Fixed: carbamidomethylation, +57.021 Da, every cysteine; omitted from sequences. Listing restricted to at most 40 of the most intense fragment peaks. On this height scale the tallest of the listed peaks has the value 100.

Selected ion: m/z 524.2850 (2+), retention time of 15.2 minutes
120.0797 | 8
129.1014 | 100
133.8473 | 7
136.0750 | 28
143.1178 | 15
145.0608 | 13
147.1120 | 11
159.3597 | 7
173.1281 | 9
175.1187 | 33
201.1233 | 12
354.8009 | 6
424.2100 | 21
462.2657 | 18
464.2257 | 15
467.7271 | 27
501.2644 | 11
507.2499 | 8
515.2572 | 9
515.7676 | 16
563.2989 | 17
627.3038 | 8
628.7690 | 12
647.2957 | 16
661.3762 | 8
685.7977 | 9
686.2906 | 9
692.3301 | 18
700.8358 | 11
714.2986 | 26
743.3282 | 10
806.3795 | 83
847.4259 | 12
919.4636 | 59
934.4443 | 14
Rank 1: KLNEVMSAR (0.99)
Monoisotopic mass: 1046.5543 Da
Precursor error: +1.1 ppm
Intensity explained: 35%
Cleavages seen: 6 of 8
Protein's organism: Caenorhabditis elegans
Neutral mass: 1046.555 Da
Order not fixed by the main ion series: M6-A8
Peak assignments:
y1 +R	175.12
y4 +MSA	464.23
y5 +V	563.30
y6 +E	692.33
y7 +N	806.38
y8 +L	919.46
precursor-NH3²⁺	515.77

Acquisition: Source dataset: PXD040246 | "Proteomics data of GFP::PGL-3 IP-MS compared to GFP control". The origin of the sample is Caenorhabditis elegans. Sample details: material: embryos; treatment: heat stress (26 °C); extract: GFP-Trap immunoprecipitation. The enzyme used for digestion was trypsin. Which instrument and fragmentation? Orbitrap Exploris 480 and HCD.